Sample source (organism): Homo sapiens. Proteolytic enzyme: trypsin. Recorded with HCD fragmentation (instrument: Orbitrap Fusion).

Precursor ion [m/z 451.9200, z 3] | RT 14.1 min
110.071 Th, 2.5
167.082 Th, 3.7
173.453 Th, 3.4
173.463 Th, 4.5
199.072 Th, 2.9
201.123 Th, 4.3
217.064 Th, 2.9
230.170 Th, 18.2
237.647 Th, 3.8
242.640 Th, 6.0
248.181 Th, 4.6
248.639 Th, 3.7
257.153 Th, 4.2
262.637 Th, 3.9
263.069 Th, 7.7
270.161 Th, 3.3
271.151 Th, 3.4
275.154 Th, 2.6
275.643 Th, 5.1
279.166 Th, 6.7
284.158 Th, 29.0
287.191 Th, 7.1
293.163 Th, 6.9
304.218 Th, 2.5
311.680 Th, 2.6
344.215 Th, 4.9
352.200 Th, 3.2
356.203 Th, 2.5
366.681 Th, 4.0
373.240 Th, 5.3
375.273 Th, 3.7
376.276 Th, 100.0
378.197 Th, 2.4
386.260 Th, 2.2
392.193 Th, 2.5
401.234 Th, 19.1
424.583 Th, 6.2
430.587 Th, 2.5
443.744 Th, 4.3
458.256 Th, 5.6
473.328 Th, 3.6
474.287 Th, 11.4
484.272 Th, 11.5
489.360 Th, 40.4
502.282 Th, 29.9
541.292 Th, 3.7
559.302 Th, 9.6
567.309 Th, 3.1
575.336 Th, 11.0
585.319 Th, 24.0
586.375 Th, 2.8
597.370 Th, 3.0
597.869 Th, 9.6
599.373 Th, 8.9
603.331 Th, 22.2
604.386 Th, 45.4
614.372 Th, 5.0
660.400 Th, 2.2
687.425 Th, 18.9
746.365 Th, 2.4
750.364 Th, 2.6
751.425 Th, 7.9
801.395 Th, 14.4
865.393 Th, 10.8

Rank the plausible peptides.
1. [TMT6plex]-GNTTM[Oxidation]DIK[TMT6plex] (confidence 99%)

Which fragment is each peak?
230.170	tag ion
263.069	M[Oxidation]D internal
287.191	b1
373.240	a2
376.276	y1
401.234	b2
430.587	precursor-CH4SO(3+)
474.287	a3
484.272	b3-H2O
489.360	y2
502.282	b3
575.336	a4
585.319	b4-H2O
586.375	y3-H2O
603.331	b4
604.386	y3
687.425	y4-CH4SO
750.364	b5
751.425	y4
801.395	b6-CH4SO
865.393	b6